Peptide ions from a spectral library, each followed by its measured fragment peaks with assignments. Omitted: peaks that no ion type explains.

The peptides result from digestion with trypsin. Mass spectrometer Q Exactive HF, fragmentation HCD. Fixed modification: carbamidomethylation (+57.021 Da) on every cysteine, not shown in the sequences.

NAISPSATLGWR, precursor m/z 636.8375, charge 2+
141.065: 7 SA-H2O internal
157.096: 3 SP-CO internal
157.133: 2 AI-CO internal
158.092: 40 a2
159.076: 2 SA internal
159.093: 3 imm(W)
173.128: 3 IS-CO internal
175.119: 7 y1
185.092: 3 SP internal
185.128: 2 AI internal
186.087: 50 b2
201.123: 10 IS internal
254.150: 3 AIS-H2O internal
271.175: 3 a3
272.158: 3 AIS internal
281.160: 4 b3-H2O
282.144: 8 b3-NH3
299.171: 34 b3
368.191: 2 b4-H2O
369.177: 3 b4-NH3
386.203: 6 b4
401.197: 2 y3-NH3
418.221: 4 y3
435.231: 2 y8-H2O++
444.241: 15 y8++
478.751: 2 y9-H2O++
487.755: 2 y9++
531.301: 3 y4
632.351: 6 y5
703.387: 6 y6
790.420: 12 y7
869.465: 3 y8-H2O
870.448: 2 y8-NH3
887.472: 75 y8
956.489: 4 y9-H2O
957.479: 4 y9-NH3
974.504: 100 y9
1087.588: 22 y10
Confidence: confident

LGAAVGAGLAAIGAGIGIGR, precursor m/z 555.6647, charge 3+
129.066: 3 GA internal
143.118: 9 a2
158.093: 2 y1-NH3
171.112: 14 b2
175.119: 5 y1
186.088: 2 GAG internal
200.104: 2 GAA internal
215.114: 3 y2-NH3
232.140: 5 y2
242.150: 11 b3
285.191: 4 a4
299.171: 9 GAAV internal
313.187: 8 b4
345.224: 7 y3
384.260: 4 a5
402.246: 39 y4
412.256: 6 b5
451.265: 2 b6-H2O
469.279: 4 b6
515.329: 10 y5
540.315: 5 b7
572.351: 40 y6
579.331: 3 b8-H2O
597.334: 11 b8
643.386: 20 y7
683.388: 4 y8-NH3
692.406: 3 b9-H2O
700.409: 100 y8
710.418: 13 b9
763.446: 4 b10-H2O
781.459: 14 b10
813.494: 17 y9
834.483: 5 b11-H2O
852.492: 16 b11
884.535: 9 y10
955.571: 7 y11
1022.601: 2 b13
Confidence: confident

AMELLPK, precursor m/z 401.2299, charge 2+
129.102: 25 y1-H2O
130.086: 9 y1-NH3
147.112: 26 y1
175.090: 61 a2
203.083: 12 b2
226.154: 12 y2-H2O
244.165: 100 y2
332.127: 6 b3
357.251: 10 y3
470.333: 6 y4
581.368: 8 y5-H2O
599.377: 30 y5
730.417: 7 y6
Confidence: confident

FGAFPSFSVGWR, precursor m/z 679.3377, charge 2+
120.081: 100 imm(F)
159.091: 31 imm(W)
175.119: 8 y1
185.092: 5 PS internal
187.087: 6 b2-H2O
205.097: 31 b2
276.134: 29 b3
418.220: 3 y3
468.239: 8 y8++
604.319: 5 y5
751.385: 7 y6
838.418: 12 y7
935.472: 72 y8
1082.532: 5 y9
Confidence: confident

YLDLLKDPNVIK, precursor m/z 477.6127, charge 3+
129.102: 38 y1-H2O
130.086: 16 y1-NH3
136.075: 100 imm(Y)
147.113: 25 y1
242.186: 5 y2-H2O
249.159: 29 a2
260.196: 15 y2
277.155: 3 b2
311.170: 6 PNV internal
342.202: 7 LDL internal
392.181: 3 b3
407.243: 4 y7++
570.362: 23 y5
685.391: 7 y6
813.481: 10 y7
926.563: 4 y8
Confidence: confident